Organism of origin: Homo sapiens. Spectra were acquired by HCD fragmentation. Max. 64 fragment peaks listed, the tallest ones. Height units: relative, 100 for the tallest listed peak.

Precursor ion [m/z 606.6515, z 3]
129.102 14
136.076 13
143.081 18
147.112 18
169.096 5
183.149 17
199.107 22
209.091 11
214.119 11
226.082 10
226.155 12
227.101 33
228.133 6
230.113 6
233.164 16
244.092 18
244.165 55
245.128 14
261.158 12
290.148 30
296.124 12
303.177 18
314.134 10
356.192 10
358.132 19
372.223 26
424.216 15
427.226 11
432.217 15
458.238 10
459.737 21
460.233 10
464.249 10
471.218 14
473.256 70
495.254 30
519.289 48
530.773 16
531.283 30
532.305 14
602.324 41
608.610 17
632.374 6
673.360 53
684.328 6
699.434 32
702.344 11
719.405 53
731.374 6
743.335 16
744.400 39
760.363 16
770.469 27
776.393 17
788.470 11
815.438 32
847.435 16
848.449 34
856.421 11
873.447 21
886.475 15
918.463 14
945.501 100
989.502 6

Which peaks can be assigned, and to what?
147.112 y1
244.165 y2
372.223 y4
519.289 y5
632.374 y6
719.405 y7
848.449 y8
945.501 y9
473.256 y9^2+
143.081 b2
290.148 b3
760.363 b7
873.447 b8
129.102 y1-H2O
226.155 y2-H2O
464.249 y9-H2O^2+
743.335 b7-NH3
856.421 b8-NH3
296.124 PES-H2O internal
314.134 PES internal
358.132 NEN internal
471.218 LNEN internal

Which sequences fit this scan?
AAFLNENLPESIFGAPK 99%